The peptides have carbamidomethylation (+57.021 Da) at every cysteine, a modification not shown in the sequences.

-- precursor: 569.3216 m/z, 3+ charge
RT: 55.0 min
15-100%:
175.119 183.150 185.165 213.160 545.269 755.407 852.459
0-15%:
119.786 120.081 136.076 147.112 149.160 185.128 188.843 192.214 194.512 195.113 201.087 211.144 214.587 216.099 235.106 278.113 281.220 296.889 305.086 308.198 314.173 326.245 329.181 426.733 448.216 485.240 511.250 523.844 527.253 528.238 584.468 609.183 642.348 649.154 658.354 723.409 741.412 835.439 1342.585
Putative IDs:
- LVLAETGGLPPLPSGER, 99%
Modified residues: none
Chemical formula: C76H128N20O24
Matched intensity: 82%
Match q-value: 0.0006
Measured neutral mass: 1704.943 Da
Fragment matches: 175.12 [y1], 183.15 [internal LP-CO], 185.13 [internal LA], 185.17 [a2], 195.11 [internal PP], 201.09 [internal AE], 211.14 [internal LP], 213.16 [b2], 216.10 [y4-NH3 2+], 308.20 [internal LPP], 314.17 [internal LAE], 326.25 [b3], 329.18 [internal TGGL], 426.73 [y8 2+], 448.22 [y4], 527.25 [y5-H2O], 528.24 [y5-NH3], 545.27 [y5], 658.35 [y6], 723.41 [b8-H2O], 741.41 [b8], 755.41 [y7], 835.44 [y8-NH3], 852.46 [y8]

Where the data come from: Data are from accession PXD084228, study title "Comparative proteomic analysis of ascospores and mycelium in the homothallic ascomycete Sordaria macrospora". Organism(s): Sordaria macrospora. Experimental condition: genotype: wild type; medium: SWG medium. The enzyme used for digestion was trypsin. These are HCD spectra acquired on Q Exactive HF.